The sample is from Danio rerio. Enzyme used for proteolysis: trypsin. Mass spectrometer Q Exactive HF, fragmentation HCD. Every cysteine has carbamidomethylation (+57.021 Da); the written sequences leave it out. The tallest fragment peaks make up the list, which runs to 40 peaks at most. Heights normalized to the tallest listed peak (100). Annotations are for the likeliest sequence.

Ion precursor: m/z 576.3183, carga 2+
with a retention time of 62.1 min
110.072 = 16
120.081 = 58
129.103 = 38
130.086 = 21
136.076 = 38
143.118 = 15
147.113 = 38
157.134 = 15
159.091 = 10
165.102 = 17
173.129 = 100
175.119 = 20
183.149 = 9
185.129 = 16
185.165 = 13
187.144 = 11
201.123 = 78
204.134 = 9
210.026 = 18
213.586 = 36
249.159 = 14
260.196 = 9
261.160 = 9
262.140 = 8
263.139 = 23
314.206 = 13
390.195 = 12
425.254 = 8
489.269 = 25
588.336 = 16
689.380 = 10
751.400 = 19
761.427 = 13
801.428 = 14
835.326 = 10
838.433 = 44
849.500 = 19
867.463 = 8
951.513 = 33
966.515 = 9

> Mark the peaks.
ion	m/z
y1	147.113
y2	262.140
y3	390.195
y4	489.269
y5	588.336
y6	751.400
y7	838.433
y8	951.513
b2	201.123
b3	314.206
y1-H2O	129.103
y1-NH3	130.086
a2	173.129
internal-YV	263.139
imm. Y	136.076

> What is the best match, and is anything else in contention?
SLLSYVVQDK
Probability: 0.99